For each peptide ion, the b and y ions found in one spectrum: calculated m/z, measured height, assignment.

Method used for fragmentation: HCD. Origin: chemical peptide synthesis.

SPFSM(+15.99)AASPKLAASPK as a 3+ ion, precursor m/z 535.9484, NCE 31
147.113 (0.11) "y1"
185.092 (0.48) "b2"
244.166 (0.48) "y2"
331.198 (0.08) "y3"
332.160 (0.17) "b3"
402.235 (0.07) "y4"
406.255 (0.17) "y8 2+"
419.193 (0.05) "b4"
449.771 (0.16) "y9 2+"
473.272 (0.18) "y5"
485.290 (0.06) "y10 2+"
520.809 (0.19) "y11 2+"
566.228 (0.05) "b5"
586.356 (0.31) "y6"
594.326 (0.33) "y12 2+"
637.265 (0.06) "b6"
637.842 (0.99) "y13 2+"
708.302 (0.10) "b7"
711.376 (1.00) "y14 2+"
714.451 (0.07) "y7"
759.903 (0.10) "y15 2+"
795.334 (0.05) "b8"
811.504 (0.35) "y8"
898.536 (0.31) "y9"
969.573 (0.14) "y10"
1040.610 (0.14) "y11"

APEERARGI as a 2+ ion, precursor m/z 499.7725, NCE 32
132.102 (0.03) "y1"
169.097 (0.14) "b2"
189.123 (0.06) "y2"
286.685 (0.29) "y5 2+"
298.140 (0.06) "b3"
351.206 (1.00) "y6 2+"
405.714 (0.33) "b7 2+"
415.728 (0.08) "y7 2+"
416.262 (0.14) "y4"
427.182 (0.08) "b4"
434.225 (0.17) "b8 2+"
464.254 (0.36) "y8 2+"
572.363 (0.04) "y5"
583.283 (0.06) "b5"
830.448 (0.03) "y7"

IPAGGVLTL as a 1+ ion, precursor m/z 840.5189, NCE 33
211.144 (0.11) "b2"
233.150 (0.05) "y2"
282.181 (0.08) "b3"
339.203 (0.05) "b4"
346.234 (0.03) "y3"
396.224 (0.19) "b5"
495.293 (1.00) "b6"
559.345 (0.02) "y6"
608.377 (0.23) "b7"
709.424 (0.13) "b8"
727.435 (0.29) "y8"

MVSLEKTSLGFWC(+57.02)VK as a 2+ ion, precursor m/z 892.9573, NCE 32
147.113 (0.29) "y1"
231.116 (0.41) "b2"
246.181 (0.28) "y2"
318.148 (0.60) "b3"
406.212 (0.60) "y3"
431.232 (0.04) "b4"
560.275 (0.15) "b5"
592.291 (0.41) "y4"
613.324 (0.21) "y10 2+"
688.370 (0.04) "b6"
734.387 (0.12) "y12 2+"
739.360 (0.18) "y5"
770.370 (0.03) "b13 2+"
777.903 (0.52) "y13 2+"
789.417 (0.18) "b7"
796.381 (0.63) "y6"
827.437 (0.13) "y14 2+"
876.450 (0.09) "b8"
909.465 (0.27) "y7"
989.534 (0.10) "b9"
996.497 (0.59) "y8"
1097.545 (1.00) "y9"
1193.623 (0.11) "b11"
1225.640 (0.59) "y10"
1354.682 (0.37) "y11"
1467.766 (0.10) "y12"
1554.798 (0.18) "y13"

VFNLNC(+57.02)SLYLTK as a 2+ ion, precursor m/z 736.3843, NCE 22
147.113 (0.11) "y1"
247.144 (0.41) "b2"
248.160 (0.29) "y2"
361.187 (0.56) "b3"
361.245 (0.27) "y3"
474.271 (0.22) "b4"
499.752 (0.01) "y8 2+"
524.308 (0.26) "y4"
556.294 (0.04) "y9 2+"
588.314 (0.12) "b5"
613.316 (0.54) "y10 2+"
637.392 (0.06) "y5"
686.850 (0.38) "y11 2+"
724.424 (0.20) "y6"
748.345 (0.05) "b6"
835.377 (0.01) "b7"
884.455 (0.34) "y7"
948.461 (0.05) "b8"
998.498 (1.00) "y8"
1111.582 (0.47) "y9"
1224.608 (0.08) "b10"
1225.625 (0.82) "y10"
1325.656 (0.03) "b11"
1372.693 (0.04) "y11"

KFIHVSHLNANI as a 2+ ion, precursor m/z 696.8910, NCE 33
132.102 (0.08) "y1"
246.145 (0.31) "y2"
276.171 (0.24) "b2"
317.182 (0.05) "y3"
341.188 (0.01) "y6 2+"
389.255 (0.39) "b3"
425.240 (0.40) "b7 2+"
431.225 (0.04) "y4"
481.782 (0.39) "b8 2+"
526.314 (0.33) "b4"
538.804 (1.00) "b9 2+"
544.309 (0.04) "y5"
574.322 (0.84) "b10 2+"
625.382 (0.41) "b5"
631.344 (0.37) "b11 2+"
681.368 (0.13) "y6"
712.414 (0.17) "b6"
768.400 (0.17) "y7"
849.473 (0.35) "b7"
867.468 (0.11) "y8"
962.557 (0.27) "b8"
1004.527 (0.24) "y9"
1076.600 (0.10) "b9"
1117.611 (0.06) "y10"
1147.637 (0.11) "b10"
1264.680 (0.08) "y11"

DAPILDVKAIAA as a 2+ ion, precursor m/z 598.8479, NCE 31
161.092 (0.29) "y2"
187.071 (0.10) "b2"
274.176 (0.02) "y3"
284.124 (0.30) "b3"
345.213 (0.01) "y4"
397.208 (0.15) "b4"
462.263 (0.02) "b9 2+"
473.308 (0.11) "y5"
505.816 (1.00) "y10 2+"
510.292 (0.06) "b5"
541.334 (0.01) "y11 2+"
572.377 (0.13) "y6"
625.319 (0.03) "b6"
687.404 (0.22) "y7"
724.388 (0.04) "b7"
800.488 (0.43) "y8"
852.483 (0.01) "b8"
913.572 (0.09) "y9"
923.520 (0.17) "b9"
1010.624 (0.04) "y10"
1036.604 (0.08) "b10"

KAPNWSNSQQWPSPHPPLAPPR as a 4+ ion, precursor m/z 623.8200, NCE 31
175.119 (0.08) "y1"
200.139 (0.10) "b2"
272.172 (0.01) "y2"
325.703 (0.03) "y6 2+"
369.224 (0.07) "y3"
374.229 (0.33) "y7 2+"
389.221 (0.09) "y11 3+"
411.235 (0.02) "b4"
442.759 (0.07) "y8 2+"
443.214 (0.08) "b8 2+"
491.285 (0.26) "y9 2+"
507.244 (0.04) "b9 2+"
534.801 (0.09) "y10 2+"
571.273 (0.11) "b10 2+"
583.327 (1.00) "y11 2+"
597.314 (0.07) "b5"
650.398 (0.07) "y6"
664.313 (0.07) "b11 2+"
676.367 (0.39) "y12 2+"
684.346 (0.06) "b6"
740.396 (0.09) "y13 2+"
747.451 (0.60) "y7"
773.387 (0.04) "b21 3+"
798.389 (0.07) "b7"
885.421 (0.04) "b8"
948.479 (0.03) "y17 2+"
981.563 (0.04) "y9"
1013.480 (0.09) "b9"
1141.538 (0.12) "b10"
1165.648 (0.05) "y11"

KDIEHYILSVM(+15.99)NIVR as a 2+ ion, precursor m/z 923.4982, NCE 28
175.119 (0.19) "y1"
486.256 (0.34) "b4"
623.315 (0.57) "b5"
680.874 (0.20) "y11 2+"
745.395 (0.23) "y12 2+"
786.378 (0.74) "b6"
801.937 (0.49) "y13 2+"
834.450 (0.57) "y7"
859.451 (0.44) "y14 2+"
899.462 (0.76) "b7"
947.534 (1.00) "y8"
1012.546 (0.40) "b8"
1060.618 (0.57) "y9"
1099.578 (0.19) "b9"
1223.682 (0.65) "y10"
1360.741 (0.38) "y11"
1572.809 (0.19) "b13"
1671.877 (0.21) "b14"

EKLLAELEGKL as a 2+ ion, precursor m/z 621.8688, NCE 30
132.102 (0.09) "y1"
258.145 (0.40) "b2"
260.197 (0.27) "y2"
317.218 (0.72) "y3"
371.229 (0.74) "b3"
446.261 (0.29) "y4"
484.313 (0.42) "b4"
555.350 (0.22) "b5"
556.322 (0.28) "b10 2+"
557.348 (0.10) "y10 2+"
559.345 (0.33) "y5"
684.393 (0.22) "b6"
688.388 (0.40) "y6"
759.425 (0.99) "y7"
797.477 (0.23) "b7"
872.509 (0.91) "y8"
926.519 (0.46) "b8"
983.541 (0.29) "b9"
985.593 (1.00) "y9"
1111.636 (0.05) "b10"

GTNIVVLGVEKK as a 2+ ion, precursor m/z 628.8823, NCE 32
147.113 (0.16) "y1"
159.076 (0.09) "b2"
273.119 (0.52) "b3"
275.208 (0.15) "y2"
386.203 (0.31) "b4"
404.250 (0.14) "y3"
436.284 (0.02) "y8 2+"
485.272 (0.14) "b5"
492.826 (0.04) "y9 2+"
503.319 (0.05) "y4"
549.848 (0.08) "y10 2+"
560.340 (0.37) "y5"
584.340 (0.09) "b6"
600.372 (0.02) "y11 2+"
673.424 (0.46) "y6"
697.424 (0.03) "b7"
772.493 (0.74) "y7"
871.561 (1.00) "y8"
984.645 (0.16) "y9"
1098.688 (0.08) "y10"

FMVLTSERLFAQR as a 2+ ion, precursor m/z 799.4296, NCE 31
175.119 (0.79) "y1"
279.116 (1.00) "b2"
303.178 (0.15) "y2"
374.215 (0.10) "y3"
378.185 (0.58) "b3"
395.738 (0.30) "y6 2+"
460.259 (0.05) "y7 2+"
491.269 (0.06) "b4"
521.283 (0.12) "y4"
554.299 (0.08) "y9 2+"
610.841 (0.07) "y10 2+"
634.367 (0.15) "y5"
660.375 (0.10) "y11 2+"
725.895 (0.05) "y12 2+"
964.492 (0.12) "b8"
1006.543 (0.05) "y8"
1077.576 (0.10) "b9"
1107.591 (0.08) "y9"
1224.645 (0.13) "b10"
1295.682 (0.18) "b11"
1423.740 (0.39) "b12"

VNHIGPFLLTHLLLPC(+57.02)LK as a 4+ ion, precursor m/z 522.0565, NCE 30
147.113 (0.10) "y1"
259.144 (0.04) "y4 2+"
260.197 (0.05) "y2"
351.178 (0.27) "b3"
383.206 (0.03) "b7 2+"
420.228 (0.06) "y3"
464.262 (0.14) "b4"
497.299 (0.39) "y8 2+"
517.280 (1.00) "y4"
521.283 (0.47) "b5"
522.314 (0.35) "y13 3+"
547.823 (0.38) "y9 2+"
604.365 (0.56) "y10 2+"
615.343 (0.05) "b11 2+"
630.364 (0.27) "y5"
660.907 (0.57) "y11 2+"
662.717 (0.11) "y17 3+"
671.885 (0.20) "b12 2+"
728.427 (0.06) "b13 2+"
734.441 (0.29) "y12 2+"
743.448 (0.42) "y6"
765.404 (0.41) "b7"
782.968 (0.06) "y13 2+"
811.479 (0.13) "y14 2+"
856.532 (0.28) "y7"
878.488 (0.06) "b8"
993.591 (0.13) "y8"
1094.639 (0.05) "y9"